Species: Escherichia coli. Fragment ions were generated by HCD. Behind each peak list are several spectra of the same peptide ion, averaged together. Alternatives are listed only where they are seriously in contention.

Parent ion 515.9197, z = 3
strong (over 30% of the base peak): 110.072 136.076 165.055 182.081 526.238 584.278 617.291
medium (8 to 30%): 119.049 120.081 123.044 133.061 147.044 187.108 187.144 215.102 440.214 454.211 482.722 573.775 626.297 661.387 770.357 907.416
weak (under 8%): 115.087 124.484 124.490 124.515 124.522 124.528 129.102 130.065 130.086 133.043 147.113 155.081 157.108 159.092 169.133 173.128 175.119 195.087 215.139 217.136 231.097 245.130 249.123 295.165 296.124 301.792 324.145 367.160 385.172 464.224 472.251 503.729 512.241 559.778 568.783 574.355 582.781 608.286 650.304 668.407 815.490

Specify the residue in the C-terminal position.
Tyrosine, Y.

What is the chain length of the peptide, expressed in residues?
The peptide is 13 residues long.

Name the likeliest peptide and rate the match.
  RPTNDWHGSLSLY, probability 99%

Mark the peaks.
imm Y = 136.076; y1 = 182.081; b11-H2O++ = 617.291; b5 = 584.278; b9++ = 526.238; imm H = 110.072; b8++ = 482.722; b6 = 770.357; b7++ = 454.211; b11++ = 626.297; b7 = 907.416; b10-H2O++ = 573.775; b10++ = 582.781; y2 = 295.165; WH internal = 324.145; imm W = 159.092; HG internal = 195.087

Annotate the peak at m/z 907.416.
m/z 907.416, ion b7, the first 7 residues (RPTNDWH), charge 1+.